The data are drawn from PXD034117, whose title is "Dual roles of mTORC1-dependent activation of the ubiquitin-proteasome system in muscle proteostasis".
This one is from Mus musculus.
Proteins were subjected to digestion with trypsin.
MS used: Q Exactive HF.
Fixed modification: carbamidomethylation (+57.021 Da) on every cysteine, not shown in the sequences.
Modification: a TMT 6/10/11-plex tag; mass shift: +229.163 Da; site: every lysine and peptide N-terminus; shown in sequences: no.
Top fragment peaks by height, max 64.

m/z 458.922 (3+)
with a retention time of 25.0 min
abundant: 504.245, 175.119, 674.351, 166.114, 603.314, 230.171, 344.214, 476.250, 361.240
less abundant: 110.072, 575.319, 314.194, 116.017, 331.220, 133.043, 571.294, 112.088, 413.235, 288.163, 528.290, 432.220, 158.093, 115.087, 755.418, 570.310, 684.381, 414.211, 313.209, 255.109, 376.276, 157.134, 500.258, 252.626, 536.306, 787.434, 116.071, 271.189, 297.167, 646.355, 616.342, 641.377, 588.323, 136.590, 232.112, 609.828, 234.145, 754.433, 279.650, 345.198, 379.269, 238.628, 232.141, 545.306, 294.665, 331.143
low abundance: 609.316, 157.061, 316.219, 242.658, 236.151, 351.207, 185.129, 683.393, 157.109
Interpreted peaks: 112.088 imm(R-NH3) | 133.043 imm(C(cam)) | 157.109 y1-H2O | 157.134 AI-CO internal | 158.093 y1-NH3 | 166.114 y2 2+ | 175.119 y1 | 185.129 AI internal | 230.171 intact tag | 294.665 y5 2+ | 313.209 y2-H2O | 314.194 y2-NH3 | 316.219 a1 | 331.143 CVA internal | 331.220 y2 | 344.214 b1 | 351.207 y6 2+ | 414.211 AADR internal | 476.250 a2 | 500.258 y4-NH3 | 504.245 b2 | 570.310 y5-H2O | 571.294 y5-NH3 | 575.319 a3 | 588.323 y5 | 603.314 b3 | 646.355 a4 | 674.351 b4 | 683.393 y6-H2O | 684.381 y6-NH3 | 754.433 y7-H2O | 755.418 y7-NH3 | 787.434 b5
Best hit: NCVAIAADRR, probability 99%
Elemental formula: C53[13C]4H100N19[15N]O17S; Explained intensity: 71%; Bond coverage: 7 of 9; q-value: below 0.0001; Protein match: Proteasome subunit beta type-3 (Psmb3, Q9R1P1); Protein positions: 18-27